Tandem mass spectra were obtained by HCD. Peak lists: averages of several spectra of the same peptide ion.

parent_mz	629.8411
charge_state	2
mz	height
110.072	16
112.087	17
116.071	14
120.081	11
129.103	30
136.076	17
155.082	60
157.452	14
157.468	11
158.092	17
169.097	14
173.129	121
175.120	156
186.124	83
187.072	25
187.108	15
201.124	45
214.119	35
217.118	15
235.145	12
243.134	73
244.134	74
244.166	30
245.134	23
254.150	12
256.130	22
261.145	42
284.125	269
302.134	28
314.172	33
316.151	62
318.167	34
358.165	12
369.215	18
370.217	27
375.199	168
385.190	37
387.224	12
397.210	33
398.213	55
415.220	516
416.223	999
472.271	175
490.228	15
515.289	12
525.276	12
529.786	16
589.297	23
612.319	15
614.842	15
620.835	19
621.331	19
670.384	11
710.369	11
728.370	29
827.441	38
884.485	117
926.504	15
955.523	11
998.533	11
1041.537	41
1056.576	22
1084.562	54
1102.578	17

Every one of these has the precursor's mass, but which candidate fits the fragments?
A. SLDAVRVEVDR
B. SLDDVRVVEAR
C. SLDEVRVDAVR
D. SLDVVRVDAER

SLDVVRVDAER, option D. Matched b and y ions by option: 7 for A, 8 for B, 6 for C and 13 for D.

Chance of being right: 99%
Assignments: 175.120 -> y1, 375.199 -> y3, 490.228 -> y4, 589.297 -> y5, 472.271 -> y8^2, 529.786 -> y9^2, 201.124 -> b2, 316.151 -> b3, 415.220 -> b4, 670.384 -> b6, 884.485 -> b8, 955.523 -> b9, 1084.562 -> b10, 158.092 -> y1-NH3, 728.370 -> y6-NH3, 827.441 -> y7-NH3, 926.504 -> y8-NH3, 1041.537 -> y9-NH3, 397.210 -> b4-H2O, 173.129 -> a2, 387.224 -> a4, 1056.576 -> a10, 620.835 -> parent-H2O^2, 621.331 -> parent-NH3^2, 187.072 -> int. DA, 314.172 -> int. DVV, 112.087 -> Imm-R-NH3